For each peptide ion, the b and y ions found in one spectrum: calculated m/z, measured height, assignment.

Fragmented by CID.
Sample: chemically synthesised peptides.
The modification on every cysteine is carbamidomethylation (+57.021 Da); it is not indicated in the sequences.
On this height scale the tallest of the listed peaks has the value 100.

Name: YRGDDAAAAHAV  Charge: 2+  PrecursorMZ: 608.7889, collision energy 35
  189.123/1 = y2
  270.150/1 = y6++
  320.172/1 = b2
  326.182/8 = y3
  339.646/1 = b6++
  363.182/1 = y8++
  375.164/1 = b7++
  377.193/1 = b3
  397.219/3 = y4
  410.683/2 = b8++
  420.696/1 = y9++
  446.201/1 = b9++
  449.207/1 = y10++
  468.257/2 = y5
  492.220/9 = b4
  514.731/80 = b10++
  527.257/1 = y11++
  539.294/1 = y6
  550.249/100 = b11++
  678.284/1 = b6
  725.358/3 = y8
  749.321/5 = b7
  820.358/10 = b8
  840.385/1 = y9
  891.396/43 = b9
  897.406/2 = y10
  1028.454/2 = b10
  1099.492/1 = b11

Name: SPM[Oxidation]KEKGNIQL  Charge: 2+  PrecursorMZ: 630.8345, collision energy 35
  185.092/1 = b2
  260.160/12 = y2
  295.136/1 = b5++
  332.127/2 = b3
  359.184/1 = b6++
  373.245/6 = y3
  401.227/1 = y7++
  444.716/1 = b8++
  460.222/8 = b4
  465.274/5 = y8++
  487.287/5 = y4
  501.258/11 = b9++
  538.792/46 = y9++
  544.309/4 = y5
  565.287/100 = b10++
  587.318/17 = y10++
  589.265/12 = b5
  672.404/15 = y6
  717.360/15 = b6
  774.381/3 = b7
  801.446/17 = y7
  888.424/7 = b8
  929.541/18 = y8
  1001.508/32 = b9
  1076.577/5 = y9
  1129.567/1 = b10

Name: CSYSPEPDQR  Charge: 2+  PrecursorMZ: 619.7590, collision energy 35
  175.119/1 = y1
  248.070/9 = b2
  303.178/19 = y2
  322.654/1 = y5++
  371.180/5 = y6++
  411.133/22 = b3
  414.696/1 = y7++
  418.204/1 = y3
  496.228/2 = y8++
  498.165/39 = b4
  515.257/35 = y4
  595.218/2 = b5
  644.300/3 = y5
  724.261/21 = b6
  741.353/100 = y6
  821.313/1 = b7
  828.385/42 = y7
  936.340/13 = b8
  991.448/21 = y8
  1064.399/3 = b9
  1078.480/1 = y9

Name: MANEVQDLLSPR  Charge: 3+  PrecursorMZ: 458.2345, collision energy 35
  175.119/13 = y1
  180.106/1 = y3++
  236.648/2 = y4++
  272.172/100 = y2
  293.190/1 = y5++
  350.703/1 = y6++
  446.170/42 = b4
  464.267/1 = y8++
  472.288/12 = y4
  528.788/4 = y9++
  585.809/5 = y10++
  621.328/2 = y11++
  700.399/1 = y6
  788.324/1 = b7
  828.457/1 = y7
  901.408/4 = b8
  927.526/1 = y8
  1056.568/3 = y9

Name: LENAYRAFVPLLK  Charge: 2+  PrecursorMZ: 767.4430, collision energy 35
  243.134/3 = b2
  260.197/8 = y2
  357.177/4 = b3
  373.281/2 = y3
  374.193/3 = b6++
  394.257/1 = y7++
  428.214/1 = b4
  470.334/65 = y4
  472.308/1 = y8++
  532.780/5 = b9++
  569.402/6 = y5
  581.306/18 = b10++
  589.358/27 = y10++
  591.277/3 = b5
  637.848/4 = b11++
  646.380/32 = y11++
  694.390/9 = b12++
  716.471/11 = y6
  747.378/11 = b6
  787.508/6 = y7
  818.416/5 = b7
  943.609/5 = y8
  965.484/11 = b8
  1064.552/100 = b9
  1106.672/2 = y9
  1161.605/3 = b10
  1177.709/3 = y10
  1274.689/29 = b11
  1291.752/3 = y11
  1387.773/22 = b12
  1420.795/1 = y12

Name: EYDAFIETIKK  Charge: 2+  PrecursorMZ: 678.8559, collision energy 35
  275.208/31 = y2
  293.113/4 = b2
  366.237/1 = y6++
  388.292/6 = y3
  408.140/7 = b3
  439.771/8 = y7++
  475.289/37 = y8++
  479.177/6 = b4
  489.340/30 = y4
  532.803/37 = y9++
  605.803/4 = b10++
  614.335/36 = y10++
  618.382/73 = y5
  626.246/14 = b5
  731.466/100 = y6
  739.330/7 = b6
  868.372/5 = b7
  878.535/97 = y7
  949.572/43 = y8
  969.420/4 = b8
  1064.599/60 = y9
  1082.504/5 = b9
  1210.599/6 = b10
  1227.662/2 = y10

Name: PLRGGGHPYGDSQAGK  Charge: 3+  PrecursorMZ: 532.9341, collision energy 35
  202.119/1 = y4++
  204.134/1 = y2
  211.144/1 = b2
  212.637/1 = b4++
  241.148/1 = b5++
  269.658/1 = b6++
  275.171/1 = y3
  303.148/1 = y6++
  331.659/1 = y7++
  338.188/9 = b7++
  367.245/1 = b3
  386.714/4 = b8++
  403.230/1 = y4
  413.190/1 = y8++
  424.267/1 = b4
  461.717/100 = y9++
  468.246/7 = b9++
  481.288/1 = b5
  490.262/7 = y5
  496.757/1 = b10++
  538.310/2 = b6
  554.270/9 = b11++
  558.757/1 = y11++
  587.268/1 = y12++
  597.786/1 = b12++
  605.289/2 = y6
  615.779/1 = y13++
  662.310/27 = y7
  675.369/59 = b7
  693.829/1 = y14++
  697.334/7 = b14++
  725.845/9 = b15++
  750.371/1 = y15++
  772.421/1 = b8
  825.374/9 = y8
  922.427/9 = y9
  935.485/1 = b9
  1107.533/1 = b11

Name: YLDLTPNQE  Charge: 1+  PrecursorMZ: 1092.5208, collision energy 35
  390.162/2 = y3
  392.182/1 = b3
  487.215/100 = y4
  588.262/27 = y5
  606.313/6 = b5
  701.346/5 = y6
  703.366/2 = b6
  816.373/6 = y7
  817.409/3 = b7
  929.457/1 = y8
  945.468/24 = b8